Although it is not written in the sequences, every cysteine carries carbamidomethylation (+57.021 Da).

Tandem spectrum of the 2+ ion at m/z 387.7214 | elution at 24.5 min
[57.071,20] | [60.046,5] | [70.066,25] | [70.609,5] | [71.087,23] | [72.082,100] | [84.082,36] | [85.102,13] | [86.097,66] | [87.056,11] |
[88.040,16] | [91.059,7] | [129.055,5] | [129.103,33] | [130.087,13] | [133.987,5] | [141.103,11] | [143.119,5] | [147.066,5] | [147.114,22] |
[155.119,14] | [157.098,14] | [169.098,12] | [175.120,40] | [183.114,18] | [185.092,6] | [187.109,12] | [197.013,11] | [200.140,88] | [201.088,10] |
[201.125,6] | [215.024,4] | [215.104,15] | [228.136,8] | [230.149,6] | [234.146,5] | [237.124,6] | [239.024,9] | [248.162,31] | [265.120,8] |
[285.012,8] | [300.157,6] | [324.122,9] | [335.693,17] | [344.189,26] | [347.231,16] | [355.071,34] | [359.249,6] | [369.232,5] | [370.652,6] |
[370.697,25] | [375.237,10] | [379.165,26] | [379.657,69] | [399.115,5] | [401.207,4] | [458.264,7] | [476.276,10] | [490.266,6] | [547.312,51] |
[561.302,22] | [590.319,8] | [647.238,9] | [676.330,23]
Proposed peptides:
1) NIAEVTK (98%)
Chemical formula: C33H59N9O12; Theoretical neutral mass: 773.4283 Da; Explained intensity: 44%; Bond coverage: 5 of 6; Residues whose order the peaks leave open: N1-I2
Peak labels: 72.082 [Imm-V], 84.082 [Imm-K-NH3], 86.097 [Imm-L/I], 87.056 [a1], 129.103 [y1-H2O], 130.087 [y1-NH3], 147.114 [y1], 200.140 [a2], 228.136 [b2], 230.149 [y2-H2O], 248.162 [y2], 300.157 [internal AEV], 347.231 [y3], 401.207 [internal AEVT], 458.264 [y4-H2O], 476.276 [y4], 547.312 [y5]

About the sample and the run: For digestion, trypsin was used. The spectra were recorded on Q Exactive.